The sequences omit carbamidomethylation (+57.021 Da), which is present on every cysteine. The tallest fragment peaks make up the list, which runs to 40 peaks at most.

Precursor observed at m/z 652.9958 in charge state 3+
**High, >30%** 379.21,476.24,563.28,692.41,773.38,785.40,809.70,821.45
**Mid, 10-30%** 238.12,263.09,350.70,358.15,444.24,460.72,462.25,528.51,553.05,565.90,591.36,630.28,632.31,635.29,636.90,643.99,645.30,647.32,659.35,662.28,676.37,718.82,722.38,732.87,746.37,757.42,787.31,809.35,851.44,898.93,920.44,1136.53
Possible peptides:
  IHQTLVETDFN(-17.03)ISETAR, 0.75
  something else, 0.25
Measured neutral mass: 1955.966 Da
Assignments: 379.21 b3, 460.72 y8^2, 462.25 b4-H2O, 476.24 y4, 563.28 y5, 632.31 b11-H2O^2, 647.32 prec-NH3^3, 676.37 y6, 692.41 b6, 732.87 b13-NH3^2, 773.38 y7, 821.45 b7, 920.44 y8, 1136.53 y10

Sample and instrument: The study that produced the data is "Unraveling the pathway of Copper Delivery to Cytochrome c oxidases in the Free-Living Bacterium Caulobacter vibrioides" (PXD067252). The sample material stems from Caulobacter vibrioides NA1000. Sample conditions: strain: NA1000; material: whole cells. Protein digestion was performed with trypsin. Spectrometer: timsTOF Pro.